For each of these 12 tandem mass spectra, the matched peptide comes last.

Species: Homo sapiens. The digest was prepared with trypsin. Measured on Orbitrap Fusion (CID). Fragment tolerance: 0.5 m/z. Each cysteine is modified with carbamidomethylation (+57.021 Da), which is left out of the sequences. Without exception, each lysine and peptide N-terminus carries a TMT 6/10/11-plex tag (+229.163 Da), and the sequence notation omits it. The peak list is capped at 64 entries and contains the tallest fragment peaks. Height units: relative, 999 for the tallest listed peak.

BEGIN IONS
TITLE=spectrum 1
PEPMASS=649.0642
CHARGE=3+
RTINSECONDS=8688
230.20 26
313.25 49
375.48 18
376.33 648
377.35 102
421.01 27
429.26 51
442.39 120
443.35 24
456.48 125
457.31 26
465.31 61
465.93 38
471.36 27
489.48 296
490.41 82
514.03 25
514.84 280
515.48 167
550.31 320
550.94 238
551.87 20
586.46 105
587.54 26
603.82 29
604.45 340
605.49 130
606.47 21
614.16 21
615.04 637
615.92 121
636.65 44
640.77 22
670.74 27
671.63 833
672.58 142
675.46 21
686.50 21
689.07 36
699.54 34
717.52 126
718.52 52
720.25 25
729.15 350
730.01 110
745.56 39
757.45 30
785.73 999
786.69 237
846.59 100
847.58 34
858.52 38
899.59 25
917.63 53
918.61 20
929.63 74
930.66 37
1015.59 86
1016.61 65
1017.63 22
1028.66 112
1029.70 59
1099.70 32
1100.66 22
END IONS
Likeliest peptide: LVPFATAVAELDLK
Estimated probability: 0.99
Molecular formula: C86[13C]8H155N17[15N]2O24
Backbone bonds with an ion: 11 of 13
Stretches of unproven order: L1-V2, P3-F4
Annotated peaks: y1 376.33; y2 489.48; y3 604.45; y4 717.52; y5 846.59; y6 917.63; b2 442.39; b4 686.50; b5 757.45; b6 858.52; b7 929.63; b7^2 465.31; b8 1028.66; b8^2 514.84; b9 1099.70; b9^2 550.31; b10^2 615.04; b11^2 671.63; b12^2 729.15; b13^2 785.73; y4-18 699.54; y6-18 899.59; b7-18^2 456.48; y1 13C 377.35; b2 13C 443.35; y2 13C 490.41; y3 13C 605.49; y4 13C 718.52; y5 13C 847.58; y6 13C 918.61; b7 13C 930.66; b8 13C 1029.70; b9 13C 1100.66

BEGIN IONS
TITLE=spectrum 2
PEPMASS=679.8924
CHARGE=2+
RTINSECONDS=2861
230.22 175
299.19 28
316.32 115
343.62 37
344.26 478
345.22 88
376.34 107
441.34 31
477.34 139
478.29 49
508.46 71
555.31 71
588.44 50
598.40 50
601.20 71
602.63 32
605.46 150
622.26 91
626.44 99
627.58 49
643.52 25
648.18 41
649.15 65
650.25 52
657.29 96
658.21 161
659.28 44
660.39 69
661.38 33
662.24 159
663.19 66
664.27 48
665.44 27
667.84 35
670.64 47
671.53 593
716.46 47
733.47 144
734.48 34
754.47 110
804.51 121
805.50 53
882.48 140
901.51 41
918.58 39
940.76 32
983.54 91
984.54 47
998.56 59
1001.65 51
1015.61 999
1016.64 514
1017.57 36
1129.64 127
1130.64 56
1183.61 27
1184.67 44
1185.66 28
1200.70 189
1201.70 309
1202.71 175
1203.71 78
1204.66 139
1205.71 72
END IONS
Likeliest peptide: NPNAQQTK
Estimated probability: 0.99
Molecular formula: C52[13C]8H101N15[15N]2O18
Backbone bonds with an ion: 7 of 7
Stretches of unproven order: none
Annotated peaks: y1 376.34; y2 477.34; y3 605.46; y4 733.47; y5 804.51; y6 918.58; y7 1015.61; y7^2 508.46; b1 344.26; b2 441.34; b3 555.31; b4 626.44; b5 754.47; b6 882.48; b7 983.54; y3-17 588.44; y4-17 716.46; y6-17 901.51; y7-17 998.56; a1 316.32; a4 598.40; y2 13C 478.29; b4 13C 627.58; y4 13C 734.48; y5 13C 805.50; b7 13C 984.54; y7 13C 1016.64

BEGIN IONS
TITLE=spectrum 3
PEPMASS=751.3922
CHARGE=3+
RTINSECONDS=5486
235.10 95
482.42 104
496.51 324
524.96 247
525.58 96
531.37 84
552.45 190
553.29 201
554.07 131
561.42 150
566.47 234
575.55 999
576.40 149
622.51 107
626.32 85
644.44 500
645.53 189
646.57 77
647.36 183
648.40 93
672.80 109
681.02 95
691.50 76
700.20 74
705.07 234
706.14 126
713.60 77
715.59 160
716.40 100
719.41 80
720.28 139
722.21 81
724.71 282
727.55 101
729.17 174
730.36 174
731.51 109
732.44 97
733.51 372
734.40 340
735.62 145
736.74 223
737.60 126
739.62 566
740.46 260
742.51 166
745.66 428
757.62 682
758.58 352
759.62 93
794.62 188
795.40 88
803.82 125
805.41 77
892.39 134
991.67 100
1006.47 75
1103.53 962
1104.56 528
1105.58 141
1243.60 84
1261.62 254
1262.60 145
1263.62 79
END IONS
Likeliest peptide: SLTLLPHGTPNSASPCSQR
Estimated probability: 0.99
Molecular formula: C92[13C]4H159N28[15N]O31S
Backbone bonds with an ion: 12 of 18
Stretches of unproven order: S1-T3, P15-R19
Annotated peaks: y5 647.36; y6 734.40; y7 805.41; y8 892.39; y9 1006.47; y10 1103.53; y10^2 552.45; y12 1261.62; y13^2 700.20; b3 531.37; b4 644.44; b5 757.62; b7 991.67; b7^2 496.51; b8^2 524.96; b9^2 575.55; b11^2 681.02; b12^2 724.71; b14^2 803.82; y12-18 1243.60; y12-18^2 622.51; b9-18^2 566.47; b12-18^2 715.59; b14-18^2 794.62; b5-18 or y14-18^2 739.62; precursor-18^3 745.66; b4 13C 645.53; y5 13C 648.40; b5 13C 758.58; y10 13C 1104.56; y12 13C 1262.60

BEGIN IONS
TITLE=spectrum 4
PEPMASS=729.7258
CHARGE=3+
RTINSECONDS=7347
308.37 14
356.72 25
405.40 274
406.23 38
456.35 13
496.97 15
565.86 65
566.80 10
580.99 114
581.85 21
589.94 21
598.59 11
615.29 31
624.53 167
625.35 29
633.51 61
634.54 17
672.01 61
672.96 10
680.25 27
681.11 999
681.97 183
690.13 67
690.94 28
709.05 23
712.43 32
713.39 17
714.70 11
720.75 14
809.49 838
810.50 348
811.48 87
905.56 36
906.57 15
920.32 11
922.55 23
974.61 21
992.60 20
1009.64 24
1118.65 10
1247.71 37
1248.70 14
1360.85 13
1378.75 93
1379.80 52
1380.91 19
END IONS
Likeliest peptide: STTSLSVSWSIPPPQQSR
Estimated probability: 0.90
Molecular formula: C93[13C]4H156N25[15N]O31
Backbone bonds with an ion: 6 of 17
Stretches of unproven order: S1-S8, P14-R18
Annotated peaks: y5 615.29; y6 712.43; y6^2 356.72; y7 809.49; y7^2 405.40; y8 922.55; y9 1009.64; b8 992.60; b11 1378.75; b11^2 690.13; b8-18 974.61; b9-18^2 580.99; b10-18 1247.71; b10-18^2 624.53; b11-18^2 681.11; y6 13C 713.39; y7 13C 810.50; b10-18 13C 1248.70; b11 13C 1379.80

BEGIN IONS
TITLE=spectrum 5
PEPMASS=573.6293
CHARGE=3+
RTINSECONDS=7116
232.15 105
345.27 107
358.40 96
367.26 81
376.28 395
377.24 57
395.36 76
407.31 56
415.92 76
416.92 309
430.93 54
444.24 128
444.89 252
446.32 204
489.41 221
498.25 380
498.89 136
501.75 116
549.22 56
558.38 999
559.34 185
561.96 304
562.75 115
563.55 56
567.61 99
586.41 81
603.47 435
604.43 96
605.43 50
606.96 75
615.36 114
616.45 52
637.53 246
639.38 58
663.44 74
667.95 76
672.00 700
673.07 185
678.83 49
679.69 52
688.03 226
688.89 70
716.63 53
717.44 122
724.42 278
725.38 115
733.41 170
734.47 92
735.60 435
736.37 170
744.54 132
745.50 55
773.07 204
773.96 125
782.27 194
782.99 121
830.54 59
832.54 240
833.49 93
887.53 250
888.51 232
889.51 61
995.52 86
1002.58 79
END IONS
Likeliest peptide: SGGSSQVYFMTLGR
Estimated probability: 0.99
Molecular formula: C72[13C]4H120N19[15N]O23S
Backbone bonds with an ion: 7 of 13
Stretches of unproven order: S1-Q6, F9-M10
Annotated peaks: y2 232.15; y3 345.27; y4 446.32; y6 724.42; y7 887.53; y7^2 444.24; b6 733.41; b7 832.54; b7^2 416.92; b8 995.52; b8^2 498.25; b10^2 637.53; b11^2 688.03; b12^2 744.54; b13^2 773.07; b8-18^2 489.41; b11-18^2 678.83; b12-18^2 735.60; y6 13C 725.38; b6 13C 734.47; b7 13C 833.49

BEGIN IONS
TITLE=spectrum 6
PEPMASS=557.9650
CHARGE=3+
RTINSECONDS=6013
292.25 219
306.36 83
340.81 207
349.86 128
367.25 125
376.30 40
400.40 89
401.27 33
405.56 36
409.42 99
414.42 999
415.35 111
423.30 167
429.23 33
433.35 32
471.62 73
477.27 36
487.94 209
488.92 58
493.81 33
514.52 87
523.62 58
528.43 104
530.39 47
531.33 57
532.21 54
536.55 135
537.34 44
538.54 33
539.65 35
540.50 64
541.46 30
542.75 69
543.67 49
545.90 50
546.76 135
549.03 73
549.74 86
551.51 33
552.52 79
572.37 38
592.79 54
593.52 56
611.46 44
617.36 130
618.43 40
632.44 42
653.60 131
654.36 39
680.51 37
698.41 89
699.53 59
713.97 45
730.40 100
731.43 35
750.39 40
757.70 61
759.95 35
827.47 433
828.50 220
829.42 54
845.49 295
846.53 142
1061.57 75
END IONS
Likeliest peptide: HPFSFPLENQAR
Estimated probability: 0.99
Molecular formula: C74[13C]4H115N20[15N]O20
Backbone bonds with an ion: 7 of 11
Stretches of unproven order: P2-F3, E8-Q10, A11-R12
Annotated peaks: y5 617.36; y6 730.40; y7 827.47; y7^2 414.42; y8^2 487.94; y9 1061.57; y9^2 531.33; y11^2 653.60; b1 367.25; b3 611.46; b3^2 306.36; b4 698.41; b4^2 349.86; b5 845.49; b5^2 423.30; b7^2 528.43; b10^2 713.97; y5 13C 618.43; y6 13C 731.43; y7 13C 828.50; b5 13C 846.53

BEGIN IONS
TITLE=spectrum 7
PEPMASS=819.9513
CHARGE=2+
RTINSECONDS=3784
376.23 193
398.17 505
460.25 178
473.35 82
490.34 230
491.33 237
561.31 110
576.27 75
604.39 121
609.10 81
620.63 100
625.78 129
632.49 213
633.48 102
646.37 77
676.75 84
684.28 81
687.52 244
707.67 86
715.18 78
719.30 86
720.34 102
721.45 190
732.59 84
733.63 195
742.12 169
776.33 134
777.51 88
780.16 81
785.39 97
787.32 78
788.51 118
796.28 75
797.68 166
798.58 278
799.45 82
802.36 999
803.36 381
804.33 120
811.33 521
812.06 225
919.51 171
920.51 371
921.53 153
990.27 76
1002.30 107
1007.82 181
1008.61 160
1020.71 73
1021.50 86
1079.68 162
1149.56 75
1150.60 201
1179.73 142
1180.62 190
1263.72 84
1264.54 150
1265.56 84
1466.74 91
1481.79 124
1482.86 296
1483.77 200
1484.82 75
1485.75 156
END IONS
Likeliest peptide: TETASTVTENK
Estimated probability: 0.99
Molecular formula: C63[13C]8H121N15[15N]2O26
Backbone bonds with an ion: 8 of 10
Stretches of unproven order: T1-E2, T6-V7
Annotated peaks: y1 376.23; y2 490.34; y4 720.34; y6 920.51; y9 1179.73; b2 460.25; b3 561.31; b4 632.49; b5 719.30; b7 919.51; b8 1020.71; b9 1149.56; b10 1263.72; y2-17 473.35; b6-18 802.36; a4 604.39; precursor-18^2 811.33; b4 13C 633.48; b6-18 13C 803.36; y6 13C 921.53

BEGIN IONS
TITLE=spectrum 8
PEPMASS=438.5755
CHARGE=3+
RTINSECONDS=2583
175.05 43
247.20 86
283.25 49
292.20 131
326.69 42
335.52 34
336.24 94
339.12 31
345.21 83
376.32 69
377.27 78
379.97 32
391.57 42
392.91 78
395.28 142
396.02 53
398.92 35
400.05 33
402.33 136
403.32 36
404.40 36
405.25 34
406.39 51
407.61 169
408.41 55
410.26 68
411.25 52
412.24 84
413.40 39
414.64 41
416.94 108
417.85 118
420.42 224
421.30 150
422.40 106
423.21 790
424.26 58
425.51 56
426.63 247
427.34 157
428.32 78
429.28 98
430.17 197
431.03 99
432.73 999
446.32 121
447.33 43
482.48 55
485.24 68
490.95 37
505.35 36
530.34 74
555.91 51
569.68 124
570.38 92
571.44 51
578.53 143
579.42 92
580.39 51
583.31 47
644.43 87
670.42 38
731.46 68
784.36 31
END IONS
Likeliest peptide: NSVNSHTIGR
Estimated probability: 0.99
Molecular formula: C51[13C]4H93N18[15N]O18
Backbone bonds with an ion: 6 of 9
Stretches of unproven order: N1-V3, I8-G9
Annotated peaks: y1 175.05; y3 345.21; y4 446.32; y5 583.31; y5^2 292.20; y6 670.42; y7 784.36; y7^2 392.91; b3 530.34; b4 644.43; b5 731.46; b9^2 570.38; y4-17 429.28; precursor-18^3 432.73; y4 13C 447.33

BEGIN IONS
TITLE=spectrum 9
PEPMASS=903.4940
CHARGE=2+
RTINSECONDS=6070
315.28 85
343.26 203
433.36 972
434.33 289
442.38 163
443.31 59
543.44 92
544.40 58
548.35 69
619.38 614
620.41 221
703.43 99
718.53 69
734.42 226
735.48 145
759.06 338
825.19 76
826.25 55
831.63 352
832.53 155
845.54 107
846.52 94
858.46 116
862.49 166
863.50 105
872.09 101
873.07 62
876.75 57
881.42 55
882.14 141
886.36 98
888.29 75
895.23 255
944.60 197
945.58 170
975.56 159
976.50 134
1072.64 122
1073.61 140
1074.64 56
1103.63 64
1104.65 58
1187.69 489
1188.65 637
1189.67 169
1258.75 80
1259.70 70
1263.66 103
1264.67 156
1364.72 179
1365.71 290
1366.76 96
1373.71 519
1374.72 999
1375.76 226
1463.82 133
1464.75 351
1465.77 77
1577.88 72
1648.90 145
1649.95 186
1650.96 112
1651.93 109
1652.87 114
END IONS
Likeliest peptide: IVTCQLQDADGK
Estimated probability: 0.99
Molecular formula: C71[13C]8H134N18[15N]2O25S
Backbone bonds with an ion: 10 of 11
Stretches of unproven order: G11-K12
Annotated peaks: y2 433.36; y3 548.35; y4 619.38; y5 734.42; y6 862.49; y7 975.56; y8 1103.63; y9 1263.66; y10 1364.72; y11 1463.82; b1 343.26; b2 442.38; b3 543.44; b4 703.43; b5 831.63; b6 944.60; b7 1072.64; b8 1187.69; b9 1258.75; b10 1373.71; y6-17 845.54; a1 315.28; y2 13C 434.33; b2 13C 443.31; y4 13C 620.41; b5 13C 832.53; y6 13C 863.50; b9 13C 1259.70

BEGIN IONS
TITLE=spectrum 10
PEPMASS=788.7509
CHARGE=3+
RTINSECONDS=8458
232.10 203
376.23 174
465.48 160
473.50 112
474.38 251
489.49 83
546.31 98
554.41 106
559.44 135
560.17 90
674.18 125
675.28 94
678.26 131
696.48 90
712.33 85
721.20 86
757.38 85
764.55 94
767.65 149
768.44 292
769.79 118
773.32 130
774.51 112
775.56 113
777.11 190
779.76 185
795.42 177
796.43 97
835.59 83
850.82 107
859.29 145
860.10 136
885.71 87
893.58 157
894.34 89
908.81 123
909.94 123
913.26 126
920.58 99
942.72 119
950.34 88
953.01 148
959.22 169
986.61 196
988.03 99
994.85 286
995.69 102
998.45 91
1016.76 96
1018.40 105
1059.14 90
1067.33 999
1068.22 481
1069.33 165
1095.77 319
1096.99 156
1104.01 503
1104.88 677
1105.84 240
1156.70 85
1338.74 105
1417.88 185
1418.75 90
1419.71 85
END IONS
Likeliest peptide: FATFVFNVFDENKDGR
Estimated probability: 0.99
Molecular formula: C104[13C]8H164N24[15N]2O30
Backbone bonds with an ion: 9 of 15
Stretches of unproven order: N7-D10, E11-D14
Annotated peaks: y2 232.10; y6^2 474.38; y10^2 712.33; y13^2 908.81; y14^2 959.22; y15^2 994.85; b4 696.48; b5 795.42; b10 1417.88; b14^2 1067.33; b15^2 1095.77; b4-18 678.26; b5 13C 796.43; b10 13C 1418.75

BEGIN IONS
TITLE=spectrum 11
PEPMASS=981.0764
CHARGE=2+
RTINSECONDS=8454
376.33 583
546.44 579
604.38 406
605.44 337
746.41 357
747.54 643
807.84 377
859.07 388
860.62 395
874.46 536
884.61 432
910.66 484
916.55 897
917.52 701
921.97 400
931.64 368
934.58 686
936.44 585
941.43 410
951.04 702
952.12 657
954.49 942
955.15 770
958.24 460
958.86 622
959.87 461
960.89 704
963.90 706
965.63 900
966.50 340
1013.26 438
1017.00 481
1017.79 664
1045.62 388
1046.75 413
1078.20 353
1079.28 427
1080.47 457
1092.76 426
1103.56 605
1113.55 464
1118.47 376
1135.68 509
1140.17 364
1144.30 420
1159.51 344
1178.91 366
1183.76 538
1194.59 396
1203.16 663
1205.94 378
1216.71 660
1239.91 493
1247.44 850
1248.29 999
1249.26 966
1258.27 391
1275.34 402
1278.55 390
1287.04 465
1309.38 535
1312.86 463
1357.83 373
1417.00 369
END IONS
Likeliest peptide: QFVAALADLQEAVK
Estimated probability: 0.90
Molecular formula: C84[13C]8H151N19[15N]2O25
Backbone bonds with an ion: 6 of 13
Stretches of unproven order: Q1-V3, L6-D8, L9-E11, A12-V13
Annotated peaks: y1 376.33; y3 546.44; y6 916.55; y10 1287.04; y11 1357.83; b3 604.38; b5 746.41; b8 1045.62

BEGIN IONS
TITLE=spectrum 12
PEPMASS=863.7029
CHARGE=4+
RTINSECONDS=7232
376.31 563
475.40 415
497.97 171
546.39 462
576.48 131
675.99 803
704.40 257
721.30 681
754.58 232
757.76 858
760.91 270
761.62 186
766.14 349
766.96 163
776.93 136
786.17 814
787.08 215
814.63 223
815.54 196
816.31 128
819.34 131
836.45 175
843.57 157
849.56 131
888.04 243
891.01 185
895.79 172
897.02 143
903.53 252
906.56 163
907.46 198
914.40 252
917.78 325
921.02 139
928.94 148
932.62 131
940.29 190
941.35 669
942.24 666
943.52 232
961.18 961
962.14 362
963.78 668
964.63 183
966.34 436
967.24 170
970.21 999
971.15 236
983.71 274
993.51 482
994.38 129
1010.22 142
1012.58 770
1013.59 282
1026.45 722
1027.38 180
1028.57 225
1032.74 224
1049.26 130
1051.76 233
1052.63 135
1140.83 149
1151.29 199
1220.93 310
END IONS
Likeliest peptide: GPTSGPQSAPQIYGPPQYNIQYSSSAAVK
Estimated probability: 0.90
Molecular formula: C149[13C]8H241N37[15N]2O48
Backbone bonds with an ion: 9 of 28
Stretches of unproven order: G1-A9, P10-I12, P15-Y18, N19-S24, S25-A26
Annotated peaks: y1 376.31; y2 475.40; y3 546.39; y5 704.40; y16^2 970.21; y17^2 1051.76; y20^2 1220.93; b9 1012.58; b14^2 786.17; b18^2 1028.57; y15-18^2 932.62; b7-18 836.45; b14-18^2 776.93; b9 13C 1013.59